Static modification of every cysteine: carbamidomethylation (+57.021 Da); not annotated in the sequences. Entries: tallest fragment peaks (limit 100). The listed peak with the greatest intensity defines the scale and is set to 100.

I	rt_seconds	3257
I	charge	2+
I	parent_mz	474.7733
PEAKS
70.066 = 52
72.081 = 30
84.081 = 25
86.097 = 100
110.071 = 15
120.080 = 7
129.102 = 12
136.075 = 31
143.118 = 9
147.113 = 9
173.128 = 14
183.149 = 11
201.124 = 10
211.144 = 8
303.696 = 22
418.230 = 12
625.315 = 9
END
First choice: LPLSYLDK - 98%
Intensity explained: 78% | Species: Streptococcus mutans | Observed mass: 947.532 Da
Ion assignments: imm P at 70.066, imm K-NH3 at 84.081, imm L/I at 86.097, y1-H2O at 129.102, imm Y at 136.075, y1 at 147.113, internal-LS-CO at 173.128, a2 at 183.149, internal-LS at 201.124, b2 at 211.144, y7++ at 418.230, y5 at 625.315

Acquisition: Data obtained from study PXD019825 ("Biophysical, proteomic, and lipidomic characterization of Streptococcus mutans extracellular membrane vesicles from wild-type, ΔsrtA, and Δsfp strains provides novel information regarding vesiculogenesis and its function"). The sample derives from Streptococcus mutans serotype C. The sample was digested using trypsin. Instrument = Q Exactive HF.